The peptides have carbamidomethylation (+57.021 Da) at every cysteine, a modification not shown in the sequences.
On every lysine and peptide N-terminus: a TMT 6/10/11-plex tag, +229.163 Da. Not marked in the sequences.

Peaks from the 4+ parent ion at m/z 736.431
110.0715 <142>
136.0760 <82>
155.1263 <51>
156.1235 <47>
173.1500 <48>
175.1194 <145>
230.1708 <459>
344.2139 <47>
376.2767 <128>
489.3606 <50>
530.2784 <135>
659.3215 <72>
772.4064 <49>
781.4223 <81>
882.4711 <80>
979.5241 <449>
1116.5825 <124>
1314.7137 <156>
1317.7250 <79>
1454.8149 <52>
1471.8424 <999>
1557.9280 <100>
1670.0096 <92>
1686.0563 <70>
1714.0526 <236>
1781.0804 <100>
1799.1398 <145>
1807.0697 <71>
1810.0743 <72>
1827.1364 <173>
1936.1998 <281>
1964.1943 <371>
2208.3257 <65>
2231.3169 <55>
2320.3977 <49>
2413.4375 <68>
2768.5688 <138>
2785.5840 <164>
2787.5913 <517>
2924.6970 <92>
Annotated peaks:
| m/z | ion |
|---|---|
| 175.12 | y1 +R |
| 781.42 | y7 |
| 882.47 | y8 +T |
| 979.52 | y9 +P |
| 1116.58 | y10 +H |
| 2413.44 | y17 |
| 344.21 | b1 +N |
| 530.28 | b3 +AD |
| 659.32 | b4 +E |
| 772.41 | b5 +L |
| 1714.05 | b9 |
| 1827.14 | b10 +I |
| 1964.19 | b11 +H |
| 2231.32 | b14-H2O |
| 1686.06 | a9 |
| 1799.14 | a10 |
| 1936.20 | a11 |
| 110.07 | Imm-H |
| 136.08 | Imm-Y |
| 230.17 | tag ion |
Possible identities:
  NADELVKQKIHPTSVISGYR - very strong
Mods: only the fixed ones; Molecular formula: C123[13C]12H223N32[15N]3O37; Cleavages seen: 10 of 19; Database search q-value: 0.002; Source protein: T-complex protein 1 subunit alpha (TCP1, P17987); Residues: 103-122; Species: Homo sapiens; Measured neutral mass: 2941.695 Da; Stretches of unproven order: A2-D3, V6-K9, S14-Y19

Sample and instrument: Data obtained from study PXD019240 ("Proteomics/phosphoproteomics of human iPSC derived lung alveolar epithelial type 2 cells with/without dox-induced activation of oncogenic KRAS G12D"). The sample is from Homo sapiens. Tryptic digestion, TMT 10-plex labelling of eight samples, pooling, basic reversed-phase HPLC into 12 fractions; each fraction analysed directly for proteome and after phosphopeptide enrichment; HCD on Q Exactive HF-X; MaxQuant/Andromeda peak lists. Proteins were subjected to digestion with trypsin. Measured on Q Exactive HF-X. Note that fragments of known charge are reported as if singly charged.